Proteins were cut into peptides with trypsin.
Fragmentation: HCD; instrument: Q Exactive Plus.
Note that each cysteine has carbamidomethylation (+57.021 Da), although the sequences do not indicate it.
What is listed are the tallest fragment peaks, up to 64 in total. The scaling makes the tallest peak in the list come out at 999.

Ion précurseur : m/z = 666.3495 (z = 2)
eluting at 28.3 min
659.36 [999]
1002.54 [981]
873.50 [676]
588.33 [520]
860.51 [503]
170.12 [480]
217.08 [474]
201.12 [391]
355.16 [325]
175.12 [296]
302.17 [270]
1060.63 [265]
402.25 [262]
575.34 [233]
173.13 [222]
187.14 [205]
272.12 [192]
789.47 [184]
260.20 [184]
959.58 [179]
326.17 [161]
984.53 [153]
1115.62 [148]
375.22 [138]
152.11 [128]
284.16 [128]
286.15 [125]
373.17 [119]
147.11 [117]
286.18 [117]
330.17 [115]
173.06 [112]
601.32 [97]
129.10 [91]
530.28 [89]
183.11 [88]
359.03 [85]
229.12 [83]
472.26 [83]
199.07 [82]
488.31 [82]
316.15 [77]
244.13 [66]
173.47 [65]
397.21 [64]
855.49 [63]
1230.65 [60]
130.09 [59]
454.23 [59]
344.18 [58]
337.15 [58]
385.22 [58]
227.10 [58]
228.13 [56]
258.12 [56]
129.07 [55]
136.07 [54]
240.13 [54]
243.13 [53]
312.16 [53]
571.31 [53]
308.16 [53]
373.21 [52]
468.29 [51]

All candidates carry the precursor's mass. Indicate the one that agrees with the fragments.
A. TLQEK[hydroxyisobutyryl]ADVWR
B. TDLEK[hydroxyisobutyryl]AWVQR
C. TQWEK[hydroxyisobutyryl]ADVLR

Option B. b and y ions matched to peaks: 2 for A, 10 for B and 2 for C.

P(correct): 90%
Marked peaks: 175.12 -> y1; 402.25 -> y3; 588.33 -> y4; 659.36 -> y5; 873.50 -> y6; 1002.54 -> y7; 1115.62 -> y8; 1230.65 -> y9; 217.08 -> b2; 330.17 -> b3; 385.22 -> y3-17; 984.53 -> y7-18; 199.07 -> b2-18; 312.16 -> b3-18; 302.17 -> a3; 201.12 -> internal-DL-28; 228.13 -> internal-VQ; 229.12 -> internal-DL; 243.13 -> internal-LE; 286.18 -> internal-K[hydroxyisobutyryl]A; 326.17 -> internal-EK[hydroxyisobutyryl]-18; 344.18 -> internal-EK[hydroxyisobutyryl]; 472.26 -> internal-K[hydroxyisobutyryl]AW